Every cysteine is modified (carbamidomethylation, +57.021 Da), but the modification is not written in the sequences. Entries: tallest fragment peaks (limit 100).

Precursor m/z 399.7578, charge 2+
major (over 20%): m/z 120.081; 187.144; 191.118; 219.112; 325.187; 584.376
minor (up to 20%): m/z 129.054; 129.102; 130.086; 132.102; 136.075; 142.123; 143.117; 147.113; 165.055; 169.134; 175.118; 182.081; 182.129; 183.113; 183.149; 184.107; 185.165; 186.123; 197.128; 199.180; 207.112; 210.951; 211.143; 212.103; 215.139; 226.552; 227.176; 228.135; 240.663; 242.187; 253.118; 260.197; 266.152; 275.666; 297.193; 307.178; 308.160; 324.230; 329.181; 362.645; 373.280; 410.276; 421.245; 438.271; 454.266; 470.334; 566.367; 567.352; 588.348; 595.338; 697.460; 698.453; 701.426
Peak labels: y1 (147.113) | y2 (260.197) | y3 (373.280) | y4 (470.334) | y5 (584.376) | y6 (697.460) | b2 (215.139) | b3 (329.181) | y1-H2O (129.102) | y1-NH3 (130.086) | y2-H2O (242.187) | y5-NH3 (567.352) | b2-H2O (197.128) | a2 (187.144) | PII internal (324.230) | LNP internal (325.187) | LNPI internal (438.271)
Potential peptides:
* TLNPIIK (99%)
Elemental formula: C37H67N9O10
Monoisotopic mass: 797.5011 Da
Matched intensity: 47%
Bonds covered: 6 of 6
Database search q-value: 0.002
Measured neutral mass: 797.501 Da
Order not fixed by the main ion series: none

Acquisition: Source organism: Fervidobacterium changbaicum. Sample details: strain: CBS-1; genome: CP026721. Proteolysis was carried out with trypsin. The instrument in this experiment was Orbitrap Exploris 480.